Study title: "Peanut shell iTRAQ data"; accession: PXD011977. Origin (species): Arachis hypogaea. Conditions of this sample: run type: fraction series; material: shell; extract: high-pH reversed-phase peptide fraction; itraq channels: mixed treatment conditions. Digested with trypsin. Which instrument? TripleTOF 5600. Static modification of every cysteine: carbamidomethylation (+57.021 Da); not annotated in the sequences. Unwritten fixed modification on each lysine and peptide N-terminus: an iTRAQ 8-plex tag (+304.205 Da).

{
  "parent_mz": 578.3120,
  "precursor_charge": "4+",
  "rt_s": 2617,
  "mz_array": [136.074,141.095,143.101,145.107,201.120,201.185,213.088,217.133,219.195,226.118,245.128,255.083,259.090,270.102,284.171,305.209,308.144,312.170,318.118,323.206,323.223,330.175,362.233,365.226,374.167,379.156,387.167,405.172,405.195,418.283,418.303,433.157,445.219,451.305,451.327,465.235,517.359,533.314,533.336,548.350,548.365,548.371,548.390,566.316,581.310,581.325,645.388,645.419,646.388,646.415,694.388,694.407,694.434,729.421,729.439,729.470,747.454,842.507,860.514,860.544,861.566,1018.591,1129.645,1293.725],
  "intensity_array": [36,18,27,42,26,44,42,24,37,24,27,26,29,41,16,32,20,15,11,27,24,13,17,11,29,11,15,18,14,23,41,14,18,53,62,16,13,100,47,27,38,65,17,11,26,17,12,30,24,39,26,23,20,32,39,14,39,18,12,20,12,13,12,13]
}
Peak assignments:
- y1 +K, 451.327
- y2 +P, 548.371
- y3 +P, 645.419
- y6 +PFE, 1018.591
- b1 +I, 418.303
- b2 +D, 533.314
- b3 +I, 646.415
- b4 +T, 747.454
- b5 +L, 860.544
- b8 +PDG, 1129.645
- b4-18, 729.439
- Y immonium, 136.074
Interpretation: IDITLPDGYPFEPPK
Est. probability: 99%
Alternative assignments: none in contention
Elemental formula: C95[13C]14H168N22[15N]2O30
Precursor error: -25.1 ppm
Matched intensity: 29%
Bond coverage: 10 of 14
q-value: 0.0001
Order not fixed by the main ion series: P6-G8, P10-E12